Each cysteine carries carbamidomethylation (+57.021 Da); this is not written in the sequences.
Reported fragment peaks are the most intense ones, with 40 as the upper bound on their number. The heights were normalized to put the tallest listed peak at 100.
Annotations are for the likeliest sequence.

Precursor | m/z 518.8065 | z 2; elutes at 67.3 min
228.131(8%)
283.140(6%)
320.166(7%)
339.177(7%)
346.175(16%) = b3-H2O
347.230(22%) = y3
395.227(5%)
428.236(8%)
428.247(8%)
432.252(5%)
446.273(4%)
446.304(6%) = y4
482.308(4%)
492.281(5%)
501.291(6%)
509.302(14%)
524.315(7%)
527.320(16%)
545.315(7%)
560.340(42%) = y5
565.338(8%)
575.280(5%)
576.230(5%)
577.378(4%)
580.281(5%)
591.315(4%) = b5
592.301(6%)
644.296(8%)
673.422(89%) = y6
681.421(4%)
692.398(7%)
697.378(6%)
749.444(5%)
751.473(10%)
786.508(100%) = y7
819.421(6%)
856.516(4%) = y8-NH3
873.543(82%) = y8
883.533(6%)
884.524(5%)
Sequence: YSLLNVSLK [firm]
Mods: none
Precursor error: +1.9 ppm
Bonds covered: 6 of 8
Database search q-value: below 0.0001
Protein: Cobalt-zinc-cadmium resistance protein CzcA (SAMN05444388_1253, A0A1M6Y2J2)
Species: Flavobacterium johnsoniae
Residues the ladder does not order: S7-K9

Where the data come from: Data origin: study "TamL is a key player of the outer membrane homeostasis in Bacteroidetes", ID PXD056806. Organism: Flavobacterium johnsoniae. Sample details: medium: CYE medium. The sample was digested using trypsin. MS used: timsTOF Pro.